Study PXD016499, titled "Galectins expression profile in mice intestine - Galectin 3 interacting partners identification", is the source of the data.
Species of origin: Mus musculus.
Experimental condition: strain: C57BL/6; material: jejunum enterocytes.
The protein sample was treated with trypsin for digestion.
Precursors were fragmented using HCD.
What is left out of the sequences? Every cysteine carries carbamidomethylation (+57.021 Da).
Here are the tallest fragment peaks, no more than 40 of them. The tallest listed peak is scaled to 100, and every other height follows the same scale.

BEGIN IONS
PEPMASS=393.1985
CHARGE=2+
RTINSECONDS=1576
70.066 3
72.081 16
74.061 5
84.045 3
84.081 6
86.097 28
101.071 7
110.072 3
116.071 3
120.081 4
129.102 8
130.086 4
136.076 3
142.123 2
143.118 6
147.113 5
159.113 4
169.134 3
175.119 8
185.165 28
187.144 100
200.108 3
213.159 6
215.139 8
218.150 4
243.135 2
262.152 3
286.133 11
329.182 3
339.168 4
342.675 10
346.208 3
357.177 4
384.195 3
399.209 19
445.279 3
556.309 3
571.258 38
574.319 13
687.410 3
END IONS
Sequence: TIGDHSR (confidence 95%)
Modifications: none
Theoretical neutral mass: 784.3828 Da
Explained intensity: 60%
Observed mass: 784.382 Da
Identified fragments: y1 (175.119); y2 (262.152); y3 (399.209); y5 (571.258); y5^2 (286.133); y6^2 (342.675); b2 (215.139); a1 (74.061); a2 (187.144); p-18^2 (384.195); immonium L/I (86.097); immonium H (110.072)